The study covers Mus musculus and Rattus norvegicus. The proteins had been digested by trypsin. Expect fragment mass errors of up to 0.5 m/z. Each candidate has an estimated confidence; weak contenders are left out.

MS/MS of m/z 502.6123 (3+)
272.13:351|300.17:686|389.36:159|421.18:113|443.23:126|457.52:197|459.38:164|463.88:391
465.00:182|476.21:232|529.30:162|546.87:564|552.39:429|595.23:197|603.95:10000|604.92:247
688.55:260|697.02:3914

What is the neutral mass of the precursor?
A neutral mass of 1504.815 Da follows from (m/z − 1.00728) × 3.

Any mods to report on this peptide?
No modifications to list.

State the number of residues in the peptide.
Peptide length = 12 residues.

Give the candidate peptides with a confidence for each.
{"IWNDGRVLYTLR": 0.99}

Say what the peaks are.
y4 = 552.39 | y9(2+) = 546.87 | y10(2+) = 603.95 | y11(2+) = 697.02 | b2 = 300.17 | a2 = 272.13